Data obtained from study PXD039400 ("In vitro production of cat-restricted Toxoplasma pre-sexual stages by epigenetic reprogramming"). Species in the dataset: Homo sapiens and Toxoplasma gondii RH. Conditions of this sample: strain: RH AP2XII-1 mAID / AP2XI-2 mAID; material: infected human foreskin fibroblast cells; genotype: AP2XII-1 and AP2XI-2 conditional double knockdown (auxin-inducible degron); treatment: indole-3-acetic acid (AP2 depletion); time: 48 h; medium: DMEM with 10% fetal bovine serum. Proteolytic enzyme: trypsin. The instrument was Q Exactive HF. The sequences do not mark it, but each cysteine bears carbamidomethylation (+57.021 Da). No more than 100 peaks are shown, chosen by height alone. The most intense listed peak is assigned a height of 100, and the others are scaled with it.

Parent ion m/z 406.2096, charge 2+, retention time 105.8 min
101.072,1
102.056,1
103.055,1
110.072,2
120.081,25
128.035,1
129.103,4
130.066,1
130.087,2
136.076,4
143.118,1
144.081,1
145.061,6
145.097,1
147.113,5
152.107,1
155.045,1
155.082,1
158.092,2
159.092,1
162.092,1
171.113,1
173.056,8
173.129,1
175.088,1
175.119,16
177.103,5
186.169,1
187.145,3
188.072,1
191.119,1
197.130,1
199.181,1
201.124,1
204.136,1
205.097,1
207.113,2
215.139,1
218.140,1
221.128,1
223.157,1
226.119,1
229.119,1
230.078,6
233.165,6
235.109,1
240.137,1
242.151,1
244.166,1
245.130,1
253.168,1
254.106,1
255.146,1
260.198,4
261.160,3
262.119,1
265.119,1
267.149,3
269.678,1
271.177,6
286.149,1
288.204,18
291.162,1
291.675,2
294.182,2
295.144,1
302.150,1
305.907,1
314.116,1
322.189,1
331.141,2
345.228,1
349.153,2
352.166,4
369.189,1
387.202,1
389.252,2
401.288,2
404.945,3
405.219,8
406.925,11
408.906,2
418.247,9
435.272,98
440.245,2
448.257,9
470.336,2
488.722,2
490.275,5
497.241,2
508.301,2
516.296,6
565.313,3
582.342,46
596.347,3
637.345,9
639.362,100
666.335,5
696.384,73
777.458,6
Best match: DGGFFLR
Match probability: 40%
Lower-ranked matches: DGGFLFR, 35%
Identified fragments (best match): imm F (120.08), a2 (145.06), b2-H2O (155.05), y1-NH3 (158.09), b2 (173.06), y1 (175.12), int GF-CO (177.10), int GF (205.10), b3 (230.08), int FL-CO (233.17), int FL (261.16), int GGF (262.12), int FF-CO (267.15), y2-NH3 (271.18), y2 (288.20), y4 2+ (291.68), int FF (295.14), int GFF (352.17), y3-NH3 (418.25), y3 (435.27), y4-NH3 (565.31), y4 (582.34), y5 (639.36), y6 (696.38)